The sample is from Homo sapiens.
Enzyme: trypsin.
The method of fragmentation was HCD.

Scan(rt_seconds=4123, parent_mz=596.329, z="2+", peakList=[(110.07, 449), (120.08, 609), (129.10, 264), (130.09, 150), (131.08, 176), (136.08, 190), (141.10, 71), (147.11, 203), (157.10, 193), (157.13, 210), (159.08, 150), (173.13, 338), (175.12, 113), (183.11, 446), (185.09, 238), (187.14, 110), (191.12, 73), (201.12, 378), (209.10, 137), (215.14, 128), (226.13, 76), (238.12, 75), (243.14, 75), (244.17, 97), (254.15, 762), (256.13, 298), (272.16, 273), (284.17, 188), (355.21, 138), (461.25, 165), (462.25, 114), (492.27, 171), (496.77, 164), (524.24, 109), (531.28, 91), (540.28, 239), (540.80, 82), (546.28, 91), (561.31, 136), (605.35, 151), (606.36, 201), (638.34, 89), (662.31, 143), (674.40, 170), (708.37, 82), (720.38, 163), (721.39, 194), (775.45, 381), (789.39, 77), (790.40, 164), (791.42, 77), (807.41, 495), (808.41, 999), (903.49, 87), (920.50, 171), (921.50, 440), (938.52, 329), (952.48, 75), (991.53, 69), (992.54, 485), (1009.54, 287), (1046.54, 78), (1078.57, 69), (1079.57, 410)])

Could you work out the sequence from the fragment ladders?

Precursor at m/z 596.329 and 2+, hence neutral mass 1190.643 Da.

y series | from C-terminus | start H2O + H+ (19.018):
y1 147.11: +128.09 = K
y2 284.17: +137.06 = H
y3 355.21: +71.04 = A
y4 492.27: +137.06 = H
y5 605.35: +113.08 = L/I
y6 720.38: +115.03 = D
y7 807.41: +87.03 = S
y8 920.50: +113.09 = L/I
y9 991.53: +71.03 = A
y10 1078.57: +87.04 = S
The gap from the last y ion to the whole peptide (MH+) is 113.08, which corresponds to L/I

b series, N-terminal residue first, counted from a proton (1.007):
b2 201.12: +200.11 = a gap consistent with L/I + S, or T + V
b3 272.16: +71.04 = A

The spectrum matches LSALSDLHAHK, whose calculated mass is 1190.641 Da. These steps cannot tell L from I.

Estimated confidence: high
Fragment matches:
254.15 → b3-18
807.41 → y7
110.07 → Imm-H
183.11 → b2-18
201.12 → b2
173.13 → a2
272.16 → b3
129.10 → y1-18
147.11 → y1
284.17 → y2
492.27 → y4
920.50 → y8
720.38 → y6
605.35 → y5
130.09 → y1-17
355.21 → y3
244.17 → a3
789.39 → y7-18
1078.57 → y10
991.53 → y9